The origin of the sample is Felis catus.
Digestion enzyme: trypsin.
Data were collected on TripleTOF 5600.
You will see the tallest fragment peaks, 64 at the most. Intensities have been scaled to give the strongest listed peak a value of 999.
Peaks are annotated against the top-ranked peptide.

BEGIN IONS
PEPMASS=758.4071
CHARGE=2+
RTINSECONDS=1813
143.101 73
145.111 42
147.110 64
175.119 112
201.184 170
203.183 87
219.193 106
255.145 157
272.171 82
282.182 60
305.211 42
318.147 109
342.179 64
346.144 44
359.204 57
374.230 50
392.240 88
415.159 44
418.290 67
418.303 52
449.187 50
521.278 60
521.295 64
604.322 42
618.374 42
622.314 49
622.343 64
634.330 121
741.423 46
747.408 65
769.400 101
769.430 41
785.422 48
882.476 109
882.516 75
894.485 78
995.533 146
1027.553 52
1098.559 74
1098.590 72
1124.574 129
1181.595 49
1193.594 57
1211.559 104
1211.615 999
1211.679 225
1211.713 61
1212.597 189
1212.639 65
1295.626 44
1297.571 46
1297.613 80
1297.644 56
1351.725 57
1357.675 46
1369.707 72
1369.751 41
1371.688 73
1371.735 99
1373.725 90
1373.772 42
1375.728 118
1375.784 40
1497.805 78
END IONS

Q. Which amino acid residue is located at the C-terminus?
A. Arginine [R].

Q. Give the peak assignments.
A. {"y2-NH3": 255.145, "y8": 995.533, "y9": 1124.574, "y5": 634.330, "y1": 175.119, "b5": 882.476, "b4": 769.400, "b1": 392.240, "y2": 272.171, "y7": 894.485, "y6": 747.408, "b2": 521.295, "b3": 622.343, "y3-NH3": 342.179, "y3": 359.204, "b3-H2O": 604.322, "tag ion": 305.211}

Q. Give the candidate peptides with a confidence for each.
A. {"(itraq8)-SETFIFQSPR": "99%"}

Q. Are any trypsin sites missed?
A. It has none.